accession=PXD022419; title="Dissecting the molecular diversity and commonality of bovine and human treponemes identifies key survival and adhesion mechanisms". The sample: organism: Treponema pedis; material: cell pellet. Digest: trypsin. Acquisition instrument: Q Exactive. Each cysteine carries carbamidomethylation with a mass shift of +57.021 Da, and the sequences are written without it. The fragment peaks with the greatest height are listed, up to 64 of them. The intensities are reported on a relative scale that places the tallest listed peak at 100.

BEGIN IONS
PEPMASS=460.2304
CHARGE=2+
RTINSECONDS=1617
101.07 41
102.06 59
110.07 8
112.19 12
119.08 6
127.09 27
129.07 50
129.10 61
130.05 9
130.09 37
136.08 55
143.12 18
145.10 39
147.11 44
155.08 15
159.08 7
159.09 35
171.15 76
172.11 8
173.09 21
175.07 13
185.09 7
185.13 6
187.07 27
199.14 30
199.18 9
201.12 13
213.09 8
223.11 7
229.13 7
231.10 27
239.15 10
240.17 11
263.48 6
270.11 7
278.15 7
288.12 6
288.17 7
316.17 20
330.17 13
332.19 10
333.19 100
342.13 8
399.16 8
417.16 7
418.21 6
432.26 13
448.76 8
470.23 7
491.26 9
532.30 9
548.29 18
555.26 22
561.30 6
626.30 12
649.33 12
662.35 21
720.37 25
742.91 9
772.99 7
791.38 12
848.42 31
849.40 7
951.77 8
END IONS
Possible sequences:
- AGETEVWK: 99%
Formula: C41H62N10O14 | Cleavages seen: 7 of 7 | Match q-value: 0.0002 | From protein: Chaperone protein HtpG (htpG, S6A2X0) | Protein positions: 132-139 | Precursor neutral mass: 918.446 Da | Residues the ladder does not order: none
Assigned peaks: a2 at 101.07, Imm-E at 102.06, b2 at 129.07, y1-H2O at 129.10, y1-NH3 at 130.09, y1 at 147.11, Imm-W at 159.09, int GET-H2O at 270.11, int GET at 288.12, y2-NH3 at 316.17, int TEV at 330.17, y2 at 333.19, int GETE at 417.16, y3 at 432.26, y4 at 561.30, y5 at 662.35, y7 at 848.42